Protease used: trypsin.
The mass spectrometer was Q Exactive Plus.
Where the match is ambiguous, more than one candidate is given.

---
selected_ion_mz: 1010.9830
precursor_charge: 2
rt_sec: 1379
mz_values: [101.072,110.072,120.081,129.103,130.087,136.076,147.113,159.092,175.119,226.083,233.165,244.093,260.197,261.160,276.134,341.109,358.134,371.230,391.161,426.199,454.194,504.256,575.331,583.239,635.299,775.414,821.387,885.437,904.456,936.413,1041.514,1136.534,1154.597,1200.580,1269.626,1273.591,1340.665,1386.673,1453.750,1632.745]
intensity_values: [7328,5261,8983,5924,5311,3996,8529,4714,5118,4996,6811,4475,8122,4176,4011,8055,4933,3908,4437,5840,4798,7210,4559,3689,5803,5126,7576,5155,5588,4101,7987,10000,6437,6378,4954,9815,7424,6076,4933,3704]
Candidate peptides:
1) LFQDMLHSIDWMDEIK [very strong]
Mods: none | Formula: C91H137N21O27S2 | Precursor mass error: +4.0 ppm | Intensity explained: 57% | Bond coverage: 9 of 15
Marked peaks:
101.072,imm Q
110.072,imm H
120.081,imm F
129.103,y1-H2O
130.087,y1-NH3
147.113,y1
159.092,imm W
233.165,a2
244.093,int. QD
260.197,y2
261.160,b2
276.134,int. FQ
371.230,y3-H2O
391.161,int. FQD
821.387,y6
885.437,b7
936.413,y7
1136.534,y9
1200.580,b10
1273.591,y10
1386.673,b11
1632.745,b13